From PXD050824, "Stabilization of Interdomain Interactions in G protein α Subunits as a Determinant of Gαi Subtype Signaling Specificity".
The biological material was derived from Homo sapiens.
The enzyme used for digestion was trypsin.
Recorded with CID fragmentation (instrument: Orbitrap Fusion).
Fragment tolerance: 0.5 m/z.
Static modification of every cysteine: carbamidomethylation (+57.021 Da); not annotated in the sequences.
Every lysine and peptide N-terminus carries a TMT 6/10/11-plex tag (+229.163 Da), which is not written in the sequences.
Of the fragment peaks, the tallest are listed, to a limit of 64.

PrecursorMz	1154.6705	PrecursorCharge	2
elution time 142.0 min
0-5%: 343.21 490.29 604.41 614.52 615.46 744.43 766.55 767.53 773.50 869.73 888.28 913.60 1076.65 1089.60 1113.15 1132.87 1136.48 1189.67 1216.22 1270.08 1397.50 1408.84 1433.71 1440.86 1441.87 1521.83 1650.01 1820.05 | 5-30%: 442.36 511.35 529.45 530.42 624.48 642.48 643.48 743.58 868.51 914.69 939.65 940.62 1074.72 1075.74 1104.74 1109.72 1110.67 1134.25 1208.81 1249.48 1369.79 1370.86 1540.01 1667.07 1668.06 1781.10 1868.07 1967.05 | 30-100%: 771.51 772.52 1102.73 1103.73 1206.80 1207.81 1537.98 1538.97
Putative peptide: IVSLEPAYPPVFYLNK
Conf.: almost certain
Molecular formula: C107[13C]8H176N20[15N]2O27
Calculated monoisotopic mass: 2307.3284 Da
Matched intensity: 65%
Bond coverage: 12 of 15
Organism: Homo sapiens
Residues the ladder does not order: P10-V11, Y13-L14, N15-K16
Interpreted peaks:
mz,ion
1206.80,y8
771.51,b5
1207.81,y8 iso1
1102.73,b8
1537.98,y11
772.52,b5 iso1
1103.73,b8 iso1
939.65,b7
642.48,b4
529.45,b3
442.36,b2
624.48,b4-H2O
1667.07,y12
1369.79,y9
743.58,a5
1109.72,y7
511.35,b3-H2O
1074.72,a8
868.51,b6
913.60,y5
614.52,a4
1650.01,y12-NH3
766.55,y4
343.21,b1
490.29,y2
1440.86,y10
1441.87,y10 iso1
1189.67,y8-NH3